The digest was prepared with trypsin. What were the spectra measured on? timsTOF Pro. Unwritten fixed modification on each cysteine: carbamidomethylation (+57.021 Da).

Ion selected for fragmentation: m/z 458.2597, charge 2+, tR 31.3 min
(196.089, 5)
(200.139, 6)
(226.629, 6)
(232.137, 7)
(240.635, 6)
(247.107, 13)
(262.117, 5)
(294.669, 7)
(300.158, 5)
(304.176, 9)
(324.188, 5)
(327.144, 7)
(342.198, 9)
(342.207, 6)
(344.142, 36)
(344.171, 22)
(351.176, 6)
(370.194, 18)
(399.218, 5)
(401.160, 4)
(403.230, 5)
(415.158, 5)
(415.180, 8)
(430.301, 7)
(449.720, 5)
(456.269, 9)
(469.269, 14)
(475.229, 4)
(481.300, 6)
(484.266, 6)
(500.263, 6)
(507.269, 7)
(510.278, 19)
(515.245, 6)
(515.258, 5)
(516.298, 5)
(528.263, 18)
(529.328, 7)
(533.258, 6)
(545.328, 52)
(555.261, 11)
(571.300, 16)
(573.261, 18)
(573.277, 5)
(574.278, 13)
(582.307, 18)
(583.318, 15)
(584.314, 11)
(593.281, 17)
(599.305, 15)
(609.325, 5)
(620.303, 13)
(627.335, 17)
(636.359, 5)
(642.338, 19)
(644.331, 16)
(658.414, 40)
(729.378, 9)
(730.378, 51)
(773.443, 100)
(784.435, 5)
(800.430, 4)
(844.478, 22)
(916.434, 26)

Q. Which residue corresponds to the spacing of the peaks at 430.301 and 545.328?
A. For a gap of 115.027, the match is aspartate (D), with residue mass 115.027.

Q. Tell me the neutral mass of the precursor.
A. A neutral mass of 914.505 Da follows from (m/z − 1.00728) × 2.

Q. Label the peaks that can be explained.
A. 430.301 y4+ | 545.328 y5+ +D | 658.414 y6+ +I | 773.443 y7+ +D | 844.478 y8+ +A | 599.305 b6+ | 300.158 int. ADI | 415.180 int. ADID

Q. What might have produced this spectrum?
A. AADIDLAVK
Confidence in the match: very high